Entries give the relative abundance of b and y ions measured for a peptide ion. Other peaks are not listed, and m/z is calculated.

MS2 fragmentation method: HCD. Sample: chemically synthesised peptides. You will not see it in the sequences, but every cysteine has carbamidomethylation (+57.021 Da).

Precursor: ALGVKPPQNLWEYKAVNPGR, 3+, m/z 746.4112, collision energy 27
175.119(14) [y1]
185.128(25) [b2]
232.140(9) [y2]
242.150(29) [b3]
329.193(100) [y3]
341.218(22) [b4]
452.754(23) [y8^2]
453.264(23) [b9^2]
509.806(20) [b10^2]
517.275(8) [y9^2]
602.846(13) [b11^2]
610.315(10) [y10^2]
667.367(7) [b12^2]
741.437(23) [y7]
791.477(13) [b8]
836.434(7) [y14^2]
884.960(86) [y15^2]
904.500(44) [y8]
949.008(24) [y16^2]
955.020(16) [b17^2]
1018.604(59) [b10]
1027.052(25) [y18^2]
1033.542(70) [y9]
1204.684(14) [b11]
1219.622(42) [y10]
1333.726(13) [b12]
1496.790(8) [b13]

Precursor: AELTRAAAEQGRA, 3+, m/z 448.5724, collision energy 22
201.087(11) [b2]
303.178(11) [y3]
321.682(5) [b6^2]
357.201(11) [b7^2]
392.719(11) [b8^2]
431.236(26) [y4]
560.279(16) [y5]
571.320(21) [b5]
572.315(11) [y11^2]
627.831(11) [b12^2]
631.316(5) [y6]
636.836(100) [y12^2]
642.357(11) [b6]
702.353(5) [y7]
713.394(11) [b7]

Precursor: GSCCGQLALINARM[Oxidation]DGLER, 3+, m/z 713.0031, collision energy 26
145.061(4) [b2]
175.119(4) [y1]
305.091(7) [b3]
465.122(3) [b4]
474.267(7) [y4]
539.259(9) [y9^2]
595.801(15) [y10^2]
652.343(29) [y11^2]
687.862(64) [y12^2]
701.340(11) [b13^2]
744.404(65) [y13^2]
763.286(3) [b7]
808.433(20) [y14^2]
836.944(100) [y15^2]
916.959(88) [y16^2]
963.468(3) [y8]
996.974(12) [y17^2]

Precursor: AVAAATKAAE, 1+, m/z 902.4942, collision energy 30
242.150(33) [b3]
313.187(52) [b4]
384.224(40) [b5]
418.230(43) [y4]
485.272(35) [b6]
519.277(53) [y5]
613.367(23) [b7]
661.352(20) [y7]
684.404(100) [b8]
755.441(66) [b9]

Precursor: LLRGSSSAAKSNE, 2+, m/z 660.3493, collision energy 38
148.060(5) [y1]
262.103(9) [y2]
349.135(8) [y3]
383.277(7) [b3]
477.230(15) [y4]
529.801(31) [b11^2]
548.267(7) [y5]
586.823(10) [b12^2]
701.394(13) [b7]
772.431(43) [b8]
843.468(100) [b9]
971.563(40) [b10]
1058.595(5) [b11]

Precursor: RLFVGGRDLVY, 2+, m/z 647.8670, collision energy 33
182.081(17) [y1]
270.192(5) [b2]
281.150(6) [y2]
393.740(11) [b7^2]
394.234(5) [y3]
417.261(5) [b3]
451.254(100) [b8^2]
507.796(27) [b9^2]
516.329(11) [b4]
557.330(50) [b10^2]
573.351(5) [b5]
722.383(3) [y6]
779.405(13) [y7]
878.473(12) [y8]
1025.542(22) [y9]
1138.625(20) [y10]

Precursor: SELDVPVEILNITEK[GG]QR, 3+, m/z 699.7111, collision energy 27
175.119(2) [y1]
217.082(31) [b2]
303.178(3) [y2]
330.166(6) [b3]
388.206(1) [y5^2]
445.193(15) [b4]
501.770(1) [y7^2]
544.261(9) [b5]
545.315(4) [y3]
558.312(2) [y8^2]
674.358(7) [y4]
679.375(5) [y10^2]
728.910(2) [y11^2]
775.406(26) [y5]
777.436(100) [y12^2]
826.970(17) [y13^2]
869.425(2) [b8]
884.484(10) [y14^2]
888.490(8) [y6]
941.026(20) [y15^2]
982.509(2) [b9]
1002.533(23) [y7]
1115.617(16) [y8]
1228.701(6) [y9]
1357.743(6) [y10]
1456.812(1) [y11]
1553.865(2) [y12]